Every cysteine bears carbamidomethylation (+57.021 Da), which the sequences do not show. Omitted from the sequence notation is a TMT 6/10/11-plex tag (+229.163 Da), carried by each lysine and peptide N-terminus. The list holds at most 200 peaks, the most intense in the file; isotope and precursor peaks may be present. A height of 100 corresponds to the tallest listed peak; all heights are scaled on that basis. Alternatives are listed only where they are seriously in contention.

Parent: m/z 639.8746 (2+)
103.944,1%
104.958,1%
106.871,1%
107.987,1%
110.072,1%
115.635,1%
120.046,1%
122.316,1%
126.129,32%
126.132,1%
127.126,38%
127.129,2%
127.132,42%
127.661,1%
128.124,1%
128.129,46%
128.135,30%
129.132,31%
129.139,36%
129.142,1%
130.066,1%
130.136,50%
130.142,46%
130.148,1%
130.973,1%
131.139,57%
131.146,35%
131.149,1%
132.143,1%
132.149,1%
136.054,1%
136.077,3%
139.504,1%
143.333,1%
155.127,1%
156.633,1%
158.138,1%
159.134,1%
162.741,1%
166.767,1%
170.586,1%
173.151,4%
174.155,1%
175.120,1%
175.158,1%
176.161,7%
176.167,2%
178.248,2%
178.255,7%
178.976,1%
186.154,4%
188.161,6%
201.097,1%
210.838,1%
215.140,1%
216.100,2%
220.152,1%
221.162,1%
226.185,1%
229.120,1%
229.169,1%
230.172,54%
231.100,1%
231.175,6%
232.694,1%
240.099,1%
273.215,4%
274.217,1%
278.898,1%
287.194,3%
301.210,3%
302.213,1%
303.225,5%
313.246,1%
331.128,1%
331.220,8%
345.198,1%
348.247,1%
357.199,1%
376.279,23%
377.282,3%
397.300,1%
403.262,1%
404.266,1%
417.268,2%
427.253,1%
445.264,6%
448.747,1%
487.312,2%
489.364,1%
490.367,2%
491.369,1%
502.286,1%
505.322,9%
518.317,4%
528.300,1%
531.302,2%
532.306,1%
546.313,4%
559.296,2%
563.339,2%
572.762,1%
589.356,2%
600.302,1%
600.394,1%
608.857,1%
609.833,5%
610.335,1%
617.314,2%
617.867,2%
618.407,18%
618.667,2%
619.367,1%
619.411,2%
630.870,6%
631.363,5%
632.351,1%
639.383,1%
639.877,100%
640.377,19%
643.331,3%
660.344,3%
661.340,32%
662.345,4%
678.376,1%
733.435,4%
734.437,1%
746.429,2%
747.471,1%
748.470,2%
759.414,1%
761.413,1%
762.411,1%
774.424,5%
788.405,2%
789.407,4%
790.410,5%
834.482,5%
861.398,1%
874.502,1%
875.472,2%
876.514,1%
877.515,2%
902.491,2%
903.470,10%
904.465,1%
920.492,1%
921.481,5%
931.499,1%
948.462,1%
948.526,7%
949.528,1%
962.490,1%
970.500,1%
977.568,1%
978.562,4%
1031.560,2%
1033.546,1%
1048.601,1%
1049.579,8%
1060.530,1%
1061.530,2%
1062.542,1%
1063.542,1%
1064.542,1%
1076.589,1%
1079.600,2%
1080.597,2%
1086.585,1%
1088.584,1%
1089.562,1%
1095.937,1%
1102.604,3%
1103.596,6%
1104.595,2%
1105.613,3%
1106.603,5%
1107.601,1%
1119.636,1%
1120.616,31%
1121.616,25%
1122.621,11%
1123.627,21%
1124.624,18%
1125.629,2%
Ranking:
- TNTDLEK [near certain, 99%]
PTMs: only the fixed ones
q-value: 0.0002
Protein: Uncharacterized protein (Dhaf_0629, B8FV49)
Position in protein: 193-199
Peak annotations: 639.88 -> parent²⁺, 131.14 -> tag reporter, 230.17 -> intact tag, 130.14 -> tag reporter, 130.14 -> tag reporter, 128.13 -> tag reporter, 127.13 -> tag reporter, 127.13 -> tag reporter, 129.14 -> tag reporter, 131.15 -> tag reporter, 126.13 -> tag reporter, 661.34 -> b4, 129.13 -> tag reporter, 128.14 -> tag reporter, 376.28 -> y1, 640.38 -> parent²⁺ 13C, 618.41 -> y3, 903.47 -> b6, 505.32 -> y2, 331.22 -> b1, 948.53 -> y6, 630.87 -> parent-H2O²⁺, 231.18 -> intact tag 13C, 445.26 -> b2, 774.42 -> b5, 834.48 -> y5, 303.23 -> a1, 631.36 -> parent-NH3²⁺, 733.44 -> y4, 518.32 -> a3, 546.31 -> b3, 662.35 -> b4 13C, 377.28 -> y1 13C, 643.33 -> b4-H2O, 619.41 -> y3 13C, 417.27 -> a2, 875.47 -> a6, 487.31 -> y2-H2O, 127.13 -> tag reporter, 746.43 -> a5, 949.53 -> y6 13C, 132.14 -> tag reporter 13C, 734.44 -> y4 13C, 126.13 -> tag reporter, 600.39 -> y3-H2O, 331.13 -> int. NTD, 132.15 -> tag reporter 13C, 931.50 -> y6-NH3, 130.15 -> tag reporter, 128.12 -> tag reporter, 528.30 -> b3-H2O, 129.14 -> tag reporter, 427.25 -> b2-H2O, 131.15 -> tag reporter

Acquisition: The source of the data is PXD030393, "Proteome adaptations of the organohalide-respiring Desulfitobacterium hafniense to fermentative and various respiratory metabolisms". Sample origin: Desulfitobacterium hafniense DCB-2. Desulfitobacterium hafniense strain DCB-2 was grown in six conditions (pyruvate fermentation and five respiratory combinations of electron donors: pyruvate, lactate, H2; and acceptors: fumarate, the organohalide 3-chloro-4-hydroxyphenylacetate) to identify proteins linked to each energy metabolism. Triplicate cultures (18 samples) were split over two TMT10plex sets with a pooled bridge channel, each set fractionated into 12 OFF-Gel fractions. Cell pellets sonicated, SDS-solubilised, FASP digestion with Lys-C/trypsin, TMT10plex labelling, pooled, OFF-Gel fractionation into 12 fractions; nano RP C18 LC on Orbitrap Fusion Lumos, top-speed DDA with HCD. Experimental condition: strain: DCB-2; material: cells; extract: OFF-Gel peptide fraction; fraction: 02. Cleavage enzyme: trypsin. Note that the data were acquired on Orbitrap Fusion Lumos with HCD fragmentation.